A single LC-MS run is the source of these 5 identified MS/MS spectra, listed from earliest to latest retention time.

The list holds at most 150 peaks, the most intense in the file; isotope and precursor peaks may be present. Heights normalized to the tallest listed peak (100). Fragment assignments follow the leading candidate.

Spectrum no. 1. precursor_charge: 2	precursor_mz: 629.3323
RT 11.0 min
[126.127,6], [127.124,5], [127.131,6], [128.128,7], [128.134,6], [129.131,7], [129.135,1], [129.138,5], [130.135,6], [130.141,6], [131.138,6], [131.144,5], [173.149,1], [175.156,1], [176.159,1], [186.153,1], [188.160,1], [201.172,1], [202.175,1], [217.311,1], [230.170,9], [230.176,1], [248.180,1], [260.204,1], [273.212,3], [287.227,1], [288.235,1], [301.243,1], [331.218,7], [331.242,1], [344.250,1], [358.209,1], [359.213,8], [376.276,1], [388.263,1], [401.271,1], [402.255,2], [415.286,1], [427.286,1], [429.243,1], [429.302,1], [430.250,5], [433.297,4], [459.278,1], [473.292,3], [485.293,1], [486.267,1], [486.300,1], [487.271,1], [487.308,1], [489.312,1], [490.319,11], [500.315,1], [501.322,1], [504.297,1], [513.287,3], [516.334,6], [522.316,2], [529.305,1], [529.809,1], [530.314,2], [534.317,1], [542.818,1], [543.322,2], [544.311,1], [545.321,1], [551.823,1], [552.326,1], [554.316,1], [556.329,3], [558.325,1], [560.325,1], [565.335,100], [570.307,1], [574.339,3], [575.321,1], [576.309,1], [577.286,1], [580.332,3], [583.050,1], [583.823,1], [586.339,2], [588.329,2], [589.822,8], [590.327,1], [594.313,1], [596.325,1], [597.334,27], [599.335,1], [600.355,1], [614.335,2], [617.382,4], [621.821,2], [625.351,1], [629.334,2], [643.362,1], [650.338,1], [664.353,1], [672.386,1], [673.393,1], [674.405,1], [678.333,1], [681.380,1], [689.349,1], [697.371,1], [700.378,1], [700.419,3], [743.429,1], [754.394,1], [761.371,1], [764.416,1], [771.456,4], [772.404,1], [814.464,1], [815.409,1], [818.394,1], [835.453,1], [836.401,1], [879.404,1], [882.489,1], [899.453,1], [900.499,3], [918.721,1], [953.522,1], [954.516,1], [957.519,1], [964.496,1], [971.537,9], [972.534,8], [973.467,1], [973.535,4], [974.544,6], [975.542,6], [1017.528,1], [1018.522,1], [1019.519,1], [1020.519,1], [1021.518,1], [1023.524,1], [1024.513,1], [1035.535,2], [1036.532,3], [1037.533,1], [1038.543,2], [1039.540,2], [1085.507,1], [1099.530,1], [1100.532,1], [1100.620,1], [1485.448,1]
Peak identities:
  376.28 y1
  433.30 y2
  580.33 y3
  681.38 y4
  899.45 y6
  359.21 b1
  430.25 b2
  577.29 b3
  678.33 b4
  415.29 y2-H2O
  516.33 y3-CH4SO
  617.38 y4-CH4SO
  664.35 y4-NH3
  764.42 y5-CH4SO
  835.45 y6-CH4SO
  513.29 b3-CH4SO
  614.34 b4-CH4SO
  761.37 b5-CH4SO
  818.39 b6-CH4SO
  331.22 a1
  402.26 a2
  650.34 a4
  597.33 precursor-CH4SO^2
  629.33 precursor^2
  230.17 tag ion
  126.13 tag reporter
  127.12 tag reporter
  127.13 tag reporter
  128.13 tag reporter
  128.13 tag reporter
  129.13 tag reporter
  129.14 tag reporter
  129.14 tag reporter
  130.14 tag reporter
  130.14 tag reporter
  131.14 tag reporter
  131.14 tag reporter
Candidate: (+229.16)-EAM(+15.99)TM(+15.99)GK(+229.16), probable, 90%
Chemical formula: C46[13C]8H94N10[15N]2O17S2

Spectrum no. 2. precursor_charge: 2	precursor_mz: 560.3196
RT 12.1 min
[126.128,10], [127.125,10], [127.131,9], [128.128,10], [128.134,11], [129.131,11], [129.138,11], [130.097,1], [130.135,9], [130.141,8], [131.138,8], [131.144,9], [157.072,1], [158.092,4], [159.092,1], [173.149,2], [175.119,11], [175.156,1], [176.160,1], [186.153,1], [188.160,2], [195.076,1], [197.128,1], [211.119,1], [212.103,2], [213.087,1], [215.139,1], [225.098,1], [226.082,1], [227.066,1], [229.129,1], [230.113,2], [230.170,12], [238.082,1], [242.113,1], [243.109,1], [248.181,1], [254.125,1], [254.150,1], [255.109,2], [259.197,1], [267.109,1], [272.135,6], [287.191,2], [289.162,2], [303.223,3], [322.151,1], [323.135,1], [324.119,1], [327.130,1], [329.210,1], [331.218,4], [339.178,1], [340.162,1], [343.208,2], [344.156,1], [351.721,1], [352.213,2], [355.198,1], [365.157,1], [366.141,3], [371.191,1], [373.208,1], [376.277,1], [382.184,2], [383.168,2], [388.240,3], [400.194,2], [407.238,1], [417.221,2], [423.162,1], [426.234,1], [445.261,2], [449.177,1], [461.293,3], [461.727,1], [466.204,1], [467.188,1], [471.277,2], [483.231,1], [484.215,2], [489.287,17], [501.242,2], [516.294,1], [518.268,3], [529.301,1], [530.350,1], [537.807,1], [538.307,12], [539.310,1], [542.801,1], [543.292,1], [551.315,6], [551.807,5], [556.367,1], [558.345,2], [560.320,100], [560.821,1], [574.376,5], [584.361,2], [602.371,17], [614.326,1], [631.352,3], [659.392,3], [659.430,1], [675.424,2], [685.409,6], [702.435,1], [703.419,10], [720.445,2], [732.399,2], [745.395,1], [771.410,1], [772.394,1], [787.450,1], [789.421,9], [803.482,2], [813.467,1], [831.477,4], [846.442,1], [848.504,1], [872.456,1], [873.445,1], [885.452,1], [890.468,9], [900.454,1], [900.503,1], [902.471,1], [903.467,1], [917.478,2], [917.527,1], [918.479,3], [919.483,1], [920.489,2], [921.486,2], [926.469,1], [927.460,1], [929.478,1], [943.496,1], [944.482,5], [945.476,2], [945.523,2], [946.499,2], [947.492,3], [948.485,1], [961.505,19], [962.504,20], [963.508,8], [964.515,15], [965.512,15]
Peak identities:
  175.12 y1
  289.16 y2
  417.22 y3
  518.27 y4
  631.35 y5
  732.40 y6
  789.42 y7
  331.22 b1
  388.24 b2
  489.29 b3
  602.37 b4
  703.42 b5
  831.48 b6
  945.52 b7
  158.09 y1-NH3
  272.14 y2-NH3
  400.19 y3-NH3
  501.24 y4-NH3
  614.33 y5-NH3
  771.41 y7-H2O
  772.39 y7-NH3
  471.28 b3-H2O
  584.36 b4-H2O
  685.41 b5-H2O
  813.47 b6-H2O
  303.22 a1
  461.29 a3
  574.38 a4
  675.42 a5
  803.48 a6
  917.53 a7
  551.32 precursor-H2O^2
  551.81 precursor-NH3^2
  560.32 precursor^2
  197.13 TL-H2O internal
  212.10 TQ-H2O internal
  215.14 TL internal
  230.11 TQ internal
  243.11 QN internal
  344.16 TQN internal
  373.21 GTLT internal
  230.17 tag ion
  126.13 tag reporter
  127.13 tag reporter
  127.13 tag reporter
  128.13 tag reporter
  128.13 tag reporter
  129.13 tag reporter
  129.14 tag reporter
  130.14 tag reporter
  130.14 tag reporter
  131.14 tag reporter
  131.14 tag reporter
  560.82 precursor^2 13C
Candidate: (+229.16)-TGTLTQNR, secure, 99%
Chemical formula: C43[13C]4H83N14[15N]O16

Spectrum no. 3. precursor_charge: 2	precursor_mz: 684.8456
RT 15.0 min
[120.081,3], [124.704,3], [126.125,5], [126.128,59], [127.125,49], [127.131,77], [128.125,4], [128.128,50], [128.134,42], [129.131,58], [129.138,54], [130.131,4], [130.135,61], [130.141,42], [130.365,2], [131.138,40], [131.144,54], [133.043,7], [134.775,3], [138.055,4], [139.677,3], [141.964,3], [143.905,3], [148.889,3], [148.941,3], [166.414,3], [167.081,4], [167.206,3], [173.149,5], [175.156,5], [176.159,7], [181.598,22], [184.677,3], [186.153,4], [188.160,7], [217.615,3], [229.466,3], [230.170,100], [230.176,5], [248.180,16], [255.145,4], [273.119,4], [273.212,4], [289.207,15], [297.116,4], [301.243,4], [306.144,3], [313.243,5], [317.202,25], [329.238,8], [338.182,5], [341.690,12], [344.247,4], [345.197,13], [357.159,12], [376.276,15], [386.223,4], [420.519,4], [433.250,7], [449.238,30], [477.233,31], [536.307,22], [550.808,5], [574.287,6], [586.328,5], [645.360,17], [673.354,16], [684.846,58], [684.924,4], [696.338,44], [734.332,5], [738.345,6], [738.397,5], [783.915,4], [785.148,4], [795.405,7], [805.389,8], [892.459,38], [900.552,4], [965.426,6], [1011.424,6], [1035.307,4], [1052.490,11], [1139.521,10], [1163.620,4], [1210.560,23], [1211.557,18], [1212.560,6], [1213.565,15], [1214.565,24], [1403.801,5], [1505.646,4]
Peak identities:
  376.28 y1
  536.31 y2
  696.34 y3
  795.41 y4
  892.46 y5
  1052.49 y6
  317.20 b1
  477.23 b2
  574.29 b3
  673.35 b4
  289.21 a1
  449.24 a2
  645.36 a4
  684.85 precursor^2
  357.16 C(+57.02)PV internal
  133.04 immonium C(cam)
  230.17 tag ion
  126.13 tag reporter
  126.13 tag reporter
  127.13 tag reporter
  127.13 tag reporter
  128.13 tag reporter
  128.13 tag reporter
  128.13 tag reporter
  129.13 tag reporter
  129.14 tag reporter
  130.13 tag reporter
  130.14 tag reporter
  130.14 tag reporter
  131.14 tag reporter
  131.14 tag reporter
Candidate: (+229.16)-SC(+57.02)PVC(+57.02)C(+57.02)K(+229.16), secure, 99%
Chemical formula: C50[13C]8H99N13[15N]2O16S3
Organism: Rattus norvegicus

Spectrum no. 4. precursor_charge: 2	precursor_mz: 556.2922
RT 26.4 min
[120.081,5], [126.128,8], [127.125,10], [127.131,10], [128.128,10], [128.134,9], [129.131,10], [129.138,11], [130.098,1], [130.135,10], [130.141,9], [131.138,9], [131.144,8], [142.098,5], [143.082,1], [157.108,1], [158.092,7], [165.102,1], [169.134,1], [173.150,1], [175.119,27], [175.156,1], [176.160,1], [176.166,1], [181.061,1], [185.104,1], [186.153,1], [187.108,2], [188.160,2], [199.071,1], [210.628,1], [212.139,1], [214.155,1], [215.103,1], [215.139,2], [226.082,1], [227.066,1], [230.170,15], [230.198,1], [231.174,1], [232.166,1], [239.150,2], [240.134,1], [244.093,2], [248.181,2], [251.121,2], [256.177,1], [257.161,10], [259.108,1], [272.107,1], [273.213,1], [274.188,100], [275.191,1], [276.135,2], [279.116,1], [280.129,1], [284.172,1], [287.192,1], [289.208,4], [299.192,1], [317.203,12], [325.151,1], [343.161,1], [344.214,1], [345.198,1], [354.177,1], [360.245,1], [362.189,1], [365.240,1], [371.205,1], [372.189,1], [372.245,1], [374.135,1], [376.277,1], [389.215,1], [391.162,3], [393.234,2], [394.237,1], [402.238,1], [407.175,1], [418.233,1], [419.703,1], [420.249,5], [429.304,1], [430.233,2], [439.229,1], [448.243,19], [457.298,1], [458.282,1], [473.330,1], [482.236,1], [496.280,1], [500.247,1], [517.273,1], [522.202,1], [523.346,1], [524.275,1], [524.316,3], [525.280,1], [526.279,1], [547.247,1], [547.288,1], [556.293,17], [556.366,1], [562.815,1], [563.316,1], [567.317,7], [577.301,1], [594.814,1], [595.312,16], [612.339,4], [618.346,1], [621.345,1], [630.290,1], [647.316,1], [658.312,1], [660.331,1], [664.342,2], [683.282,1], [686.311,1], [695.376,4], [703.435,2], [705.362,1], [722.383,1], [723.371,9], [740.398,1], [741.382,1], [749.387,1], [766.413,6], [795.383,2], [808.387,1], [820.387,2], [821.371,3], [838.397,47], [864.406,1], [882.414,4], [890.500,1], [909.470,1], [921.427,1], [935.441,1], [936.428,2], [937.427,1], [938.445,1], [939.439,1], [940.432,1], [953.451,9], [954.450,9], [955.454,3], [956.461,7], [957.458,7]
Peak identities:
  175.12 y1
  274.19 y2
  389.22 y3
  517.27 y4
  664.34 y5
  795.38 y6
  317.20 b1
  448.24 b2
  595.31 b3
  723.37 b4
  838.40 b5
  157.11 y1-H2O
  158.09 y1-NH3
  256.18 y2-H2O
  257.16 y2-NH3
  371.21 y3-H2O
  372.19 y3-NH3
  500.25 y4-NH3
  647.32 y5-NH3
  430.23 b2-H2O
  577.30 b3-H2O
  705.36 b4-H2O
  820.39 b5-H2O
  821.37 b5-NH3
  289.21 a1
  420.25 a2
  567.32 a3
  695.38 a4
  547.29 precursor-H2O^2
  556.29 precursor^2
  187.11 DV-CO internal
  215.10 DV internal
  244.09 QD internal
  251.12 MF-CO internal
  276.14 FQ internal
  279.12 MF internal
  343.16 QDV internal
  391.16 FQD internal
  407.18 MFQ internal
  522.20 MFQD internal
  120.08 immonium F
  230.17 tag ion
  126.13 tag reporter
  127.13 tag reporter
  127.13 tag reporter
  128.13 tag reporter
  128.13 tag reporter
  129.13 tag reporter
  129.14 tag reporter
  130.14 tag reporter
  130.14 tag reporter
  131.14 tag reporter
  131.14 tag reporter
  231.17 tag ion 13C
  275.19 y2 13C
Candidate: (+229.16)-SMFQDVR, secure, 99%
Chemical formula: C45[13C]4H79N12[15N]O14S
Organism: Rattus norvegicus

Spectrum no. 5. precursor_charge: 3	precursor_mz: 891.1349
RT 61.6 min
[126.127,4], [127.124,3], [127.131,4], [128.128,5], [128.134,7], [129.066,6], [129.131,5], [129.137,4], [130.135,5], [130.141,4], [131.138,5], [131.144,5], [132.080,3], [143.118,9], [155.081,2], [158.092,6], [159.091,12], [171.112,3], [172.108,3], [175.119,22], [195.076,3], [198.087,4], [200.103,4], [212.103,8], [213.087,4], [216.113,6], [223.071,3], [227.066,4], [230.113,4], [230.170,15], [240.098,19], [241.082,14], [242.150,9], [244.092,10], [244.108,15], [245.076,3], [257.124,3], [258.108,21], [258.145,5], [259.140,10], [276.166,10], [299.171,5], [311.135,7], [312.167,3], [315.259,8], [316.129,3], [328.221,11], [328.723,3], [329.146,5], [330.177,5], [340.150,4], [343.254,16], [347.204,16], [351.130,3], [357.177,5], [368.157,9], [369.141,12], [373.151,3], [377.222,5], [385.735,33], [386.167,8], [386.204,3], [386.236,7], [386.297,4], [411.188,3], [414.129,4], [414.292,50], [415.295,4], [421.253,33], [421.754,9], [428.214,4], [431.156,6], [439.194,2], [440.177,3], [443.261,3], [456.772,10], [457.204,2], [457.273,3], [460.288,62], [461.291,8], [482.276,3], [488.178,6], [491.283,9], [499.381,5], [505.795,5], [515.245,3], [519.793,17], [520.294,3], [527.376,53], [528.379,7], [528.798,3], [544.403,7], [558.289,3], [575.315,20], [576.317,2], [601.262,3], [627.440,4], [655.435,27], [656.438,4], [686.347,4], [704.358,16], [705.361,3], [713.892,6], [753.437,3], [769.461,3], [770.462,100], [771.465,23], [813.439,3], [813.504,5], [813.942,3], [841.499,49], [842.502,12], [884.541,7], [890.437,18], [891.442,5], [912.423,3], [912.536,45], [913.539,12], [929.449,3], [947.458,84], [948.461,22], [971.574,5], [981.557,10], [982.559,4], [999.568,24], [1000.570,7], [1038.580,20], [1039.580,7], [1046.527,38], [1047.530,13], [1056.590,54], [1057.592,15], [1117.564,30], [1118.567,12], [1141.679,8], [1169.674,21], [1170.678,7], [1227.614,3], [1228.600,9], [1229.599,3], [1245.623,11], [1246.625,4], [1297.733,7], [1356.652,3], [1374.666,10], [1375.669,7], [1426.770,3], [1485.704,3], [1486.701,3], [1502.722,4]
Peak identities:
  175.12 y1
  276.17 y2
  347.20 y3
  460.29 y4
  575.32 y5
  704.36 y6
  947.46 y8
  1046.53 y9
  1117.56 y10
  1245.62 y11
  1374.67 y12
  1502.72 y13
  343.25 b1
  414.29 b2
  527.38 b3
  655.44 b4
  770.46 b5
  841.50 b6
  912.54 b7
  999.57 b8
  1056.59 b9
  1169.67 b10
  1297.73 b11
  1426.77 b12
  158.09 y1-NH3
  259.14 y2-NH3
  330.18 y3-NH3
  443.26 y4-NH3
  558.29 y5-NH3
  686.35 y6-H2O
  929.45 y8-H2O
  1227.61 y11-H2O
  1228.60 y11-NH3
  1356.65 y12-H2O
  1485.70 y13-NH3
  753.44 b5-NH3
  981.56 b8-H2O
  1038.58 b9-H2O
  315.26 a1
  386.30 a2
  499.38 a3
  627.44 a4
  813.50 a6
  884.54 a7
  971.57 a8
  1141.68 a10
  143.12 GL-CO internal
  171.11 GL internal
  172.11 QA-CO internal
  200.10 QA internal
  212.10 AAS-H2O internal
  216.11 GW-CO internal
  227.07 ED-H2O internal
  230.11 AAS internal
  240.10 QE-H2O internal
  242.15 LQ internal
  244.09 QD internal
  244.11 GW internal
  245.08 ED internal
  258.11 QE internal
  258.15 SGL internal
  299.17 GLQ internal
  311.14 EQA-H2O internal
  316.13 WE internal
  329.15 EQA internal
  357.18 LQD internal
  368.16 QEQ-H2O internal
  373.15 GWE internal
  386.17 QEQ internal
  386.20 SGLQ internal
  428.21 ALQD internal
  431.16 WED internal
  457.20 QEQA internal
  488.18 GWED internal
  159.09 immonium W
  230.17 tag ion
  126.13 tag reporter
  127.12 tag reporter
  127.13 tag reporter
  128.13 tag reporter
  128.13 tag reporter
  129.13 tag reporter
  129.14 tag reporter
  130.14 tag reporter
  130.14 tag reporter
  131.14 tag reporter
  131.14 tag reporter
  415.30 b2 13C
  461.29 y4 13C
  528.38 b3 13C
  576.32 y5 13C
  656.44 b4 13C
  705.36 y6 13C
  771.47 b5 13C
  842.50 b6 13C
  913.54 b7 13C
  948.46 y8 13C
  982.56 b8-H2O 13C
  1000.57 b8 13C
  1039.58 b9-H2O 13C
  1047.53 y9 13C
  1057.59 b9 13C
  1118.57 y10 13C
  1170.68 b10 13C
  1229.60 y11-NH3 13C
  1246.63 y11 13C
  1375.67 y12 13C
  1486.70 y13-NH3 13C
Candidate: (+229.16)-LALQDAASGLQEQAVGWEDLATR, secure, 99%
Chemical formula: C113[13C]4H188N31[15N]O39

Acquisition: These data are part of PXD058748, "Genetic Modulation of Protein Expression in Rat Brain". This sample is of Rattus norvegicus origin. Conditions of this sample: material: whole brain. The peptides come from proteins digested with trypsin. Setup: Orbitrap Fusion, HCD.